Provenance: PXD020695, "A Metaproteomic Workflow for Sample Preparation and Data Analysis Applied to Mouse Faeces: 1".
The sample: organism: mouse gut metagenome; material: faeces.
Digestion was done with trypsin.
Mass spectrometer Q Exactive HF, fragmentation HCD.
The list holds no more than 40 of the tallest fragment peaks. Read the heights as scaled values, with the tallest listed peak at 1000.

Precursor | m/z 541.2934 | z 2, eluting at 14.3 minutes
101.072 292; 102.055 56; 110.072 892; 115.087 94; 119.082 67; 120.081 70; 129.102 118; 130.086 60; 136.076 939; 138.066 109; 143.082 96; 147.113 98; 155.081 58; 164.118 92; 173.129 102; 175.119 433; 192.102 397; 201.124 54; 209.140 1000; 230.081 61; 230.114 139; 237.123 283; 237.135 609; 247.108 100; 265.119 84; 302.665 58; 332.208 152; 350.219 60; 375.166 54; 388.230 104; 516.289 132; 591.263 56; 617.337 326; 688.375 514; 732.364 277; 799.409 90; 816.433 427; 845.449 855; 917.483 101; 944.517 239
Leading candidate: HVISLQNDR (near certain)
PTMs: none | Molecular formula: C45H76N16O15 | Theoretical neutral mass: 1080.5676 Da | Explained intensity: 51% | Cleavages seen: 4 of 8 | Measured neutral mass: 1080.572 Da | Stretches of unproven order: S4-D8
Ion assignments: 209.140 a2, 110.072 Imm-H, 845.449 y7, 237.135 b2, 175.119 y1, 101.072 Imm-Q, 732.364 y6, 944.517 y8, 332.208 b3-H2O, 173.129 int(IS-CO), 350.219 b3, 201.124 int(IS)